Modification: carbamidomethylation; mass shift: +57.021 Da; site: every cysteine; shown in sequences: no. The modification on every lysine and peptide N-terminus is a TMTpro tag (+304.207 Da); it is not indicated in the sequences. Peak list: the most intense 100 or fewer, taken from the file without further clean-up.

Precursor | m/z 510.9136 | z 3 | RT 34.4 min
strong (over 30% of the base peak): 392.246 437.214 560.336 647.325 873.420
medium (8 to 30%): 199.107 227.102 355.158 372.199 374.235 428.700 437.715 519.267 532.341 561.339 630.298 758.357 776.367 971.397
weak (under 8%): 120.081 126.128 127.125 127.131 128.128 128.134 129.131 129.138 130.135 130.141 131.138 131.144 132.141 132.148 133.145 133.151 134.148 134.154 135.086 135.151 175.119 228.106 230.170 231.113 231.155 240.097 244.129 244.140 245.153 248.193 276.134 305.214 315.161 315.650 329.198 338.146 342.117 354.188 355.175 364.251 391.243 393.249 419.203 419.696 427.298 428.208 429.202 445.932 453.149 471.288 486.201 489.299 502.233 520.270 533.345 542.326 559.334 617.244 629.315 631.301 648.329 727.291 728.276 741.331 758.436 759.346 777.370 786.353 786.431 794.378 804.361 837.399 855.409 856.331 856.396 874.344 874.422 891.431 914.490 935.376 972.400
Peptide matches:
1) SPAPEQFQS[+79.9663]R [very high, 99%]
Modified residues: phosphorylation on S9
Molecular formula: C57[13C]7H101N16[15N]2O23P
Intensity explained: 79%
Species: Homo sapiens
Measured neutral mass: 1529.719 Da
Residues whose order the peaks leave open: F7-Q8
Annotated peaks:
Imm-F 120.081
tag reporter 126.128
tag reporter 127.125
tag reporter 127.131
tag reporter 128.128
tag reporter 128.134
tag reporter 129.131
tag reporter 129.138
tag reporter 130.135
tag reporter 130.141
tag reporter 131.138
tag reporter 131.144
tag reporter 132.141
tag reporter 132.148
tag reporter 133.145
tag reporter 133.151
tag reporter 134.148
tag reporter 134.154
tag reporter 135.151
y1 175.119
internal PE-CO 199.107
internal PE 227.102
internal PE iso1 228.106
y2-H3PO4 244.140
internal QF 276.134
intact tag 305.214
y2 342.117
internal PEQ 355.158
a1 364.251
y3-H3PO4 372.199
b1 392.246
b1 iso1 393.249
y7-H3PO4^2+ 437.214
y7-H3PO4^2+ iso1 437.715
y3-NH3 453.149
b2-H2O 471.288
y7^2+ 486.201
b2 489.299
y4-H3PO4 519.267
y4-H3PO4 iso1 520.270
a3 532.341
a3 iso1 533.345
b3-H2O 542.326
b3 560.336
b3 iso1 561.339
y4 617.244
y5-H3PO4 647.325
y5-H3PO4 iso1 648.329
y5-H2O 727.291
y5-NH3 728.276
a5 758.436
y6-H3PO4 776.367
y6-H3PO4 iso1 777.370
b5 786.431
y6-H2O 856.331
y7-H3PO4 873.420
y6 874.344
y7-H3PO4 iso1 874.422
b6 914.490
y7 971.397
y7 iso1 972.400

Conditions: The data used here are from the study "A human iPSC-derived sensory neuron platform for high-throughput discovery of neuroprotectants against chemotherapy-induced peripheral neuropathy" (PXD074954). Sample from Homo sapiens. Recorded for this sample: run type: fraction series; extract: Fe-NTA phosphopeptide enrichment; fraction: 9. Proteolytic enzyme: trypsin. Acquisition details: instrument Orbitrap Ascend, fragmentation HCD.